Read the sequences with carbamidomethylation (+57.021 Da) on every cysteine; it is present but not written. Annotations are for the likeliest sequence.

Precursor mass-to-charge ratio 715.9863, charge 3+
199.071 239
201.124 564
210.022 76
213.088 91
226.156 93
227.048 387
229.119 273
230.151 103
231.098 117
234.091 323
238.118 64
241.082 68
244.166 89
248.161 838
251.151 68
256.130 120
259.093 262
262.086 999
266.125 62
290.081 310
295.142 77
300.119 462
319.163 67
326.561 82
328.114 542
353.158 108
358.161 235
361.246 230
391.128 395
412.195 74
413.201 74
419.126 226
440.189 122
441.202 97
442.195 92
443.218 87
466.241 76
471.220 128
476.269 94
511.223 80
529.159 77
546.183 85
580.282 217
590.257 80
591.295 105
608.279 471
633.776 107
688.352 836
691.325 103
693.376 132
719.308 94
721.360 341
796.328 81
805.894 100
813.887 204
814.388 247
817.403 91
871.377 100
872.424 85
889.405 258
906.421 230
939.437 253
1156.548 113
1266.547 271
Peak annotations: 248.161 -> y2, 361.246 -> y3, 476.269 -> y4, 591.295 -> y5, 688.352 -> y6, 906.421 -> y7, 813.887 -> y15(2+), 262.086 -> b2, 391.128 -> b3, 230.151 -> y2-18, 889.405 -> y7-17, 234.091 -> a2, 238.118 -> internal-PAS-18, 256.130 -> internal-PAS, 266.125 -> internal-GAH, 328.114 -> internal-PDD, 353.158 -> internal-SGAH, 419.126 -> internal-CEE, 441.202 -> internal-PDDI, 471.220 -> internal-PASSGA, 546.183 -> internal-W(diox)PDD, 814.388 -> y15(2+) iso1
Ranked matches:
- TCEEPASSGAHIW(diox)PDDITK (90%)
Elemental formula: C90H136N24O35S
Error: +2.3 ppm
Matched intensity: 48%
Source protein: Inactive rhomboid protein 2 (RHBDF2, Q6PJF5)
Location: 555-573
Taxon: Homo sapiens
Stretches of unproven order: T1-C2, P5-I12, T18-K19

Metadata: The peptides result from digestion with trypsin. Acquired on Q Exactive with HCD.